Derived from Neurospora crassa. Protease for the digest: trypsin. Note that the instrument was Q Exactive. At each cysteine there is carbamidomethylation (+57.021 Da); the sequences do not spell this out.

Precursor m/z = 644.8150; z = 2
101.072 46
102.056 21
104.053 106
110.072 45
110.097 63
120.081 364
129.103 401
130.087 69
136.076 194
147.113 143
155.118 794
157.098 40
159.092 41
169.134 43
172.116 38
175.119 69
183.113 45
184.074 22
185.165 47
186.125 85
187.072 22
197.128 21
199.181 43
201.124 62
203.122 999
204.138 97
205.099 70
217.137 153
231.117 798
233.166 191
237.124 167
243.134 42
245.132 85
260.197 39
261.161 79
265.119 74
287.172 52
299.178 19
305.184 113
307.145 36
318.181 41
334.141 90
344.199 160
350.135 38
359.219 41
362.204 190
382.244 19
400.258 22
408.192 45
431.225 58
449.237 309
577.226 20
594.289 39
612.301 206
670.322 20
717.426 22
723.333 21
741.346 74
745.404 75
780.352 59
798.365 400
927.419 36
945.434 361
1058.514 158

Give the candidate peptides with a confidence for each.
VMLFGEYSGTGK 99%

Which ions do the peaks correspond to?
147.11,y1
204.14,y2
305.18,y3
362.20,y4
449.24,y5
612.30,y6
741.35,y7
798.37,y8
945.43,y9
1058.51,y10
231.12,b2
344.20,b3
129.10,y1-H2O
130.09,y1-NH3
186.13,y2-H2O
287.17,y3-H2O
431.23,y5-H2O
594.29,y6-H2O
723.33,y7-H2O
780.35,y8-H2O
203.12,a2
187.07,int GE
205.10,int FG
217.14,int ML-CO
233.17,int LF-CO
245.13,int ML
261.16,int LF
318.18,int LFG
334.14,int FGE
350.14,int GEY
102.06,immonium E
104.05,immonium M
120.08,immonium F
136.08,immonium Y

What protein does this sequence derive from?
Phosphotyrosine protein phosphatase (NCU09841, Q7S0H0), residues 113 to 124.

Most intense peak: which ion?
You are looking at a2 at m/z 203.122, which corresponds to the first 2 residues (VM), charge 1+, minus CO.

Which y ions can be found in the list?
y1, y2, y3, y4, y5, y6, y7, y8, y9 and y10.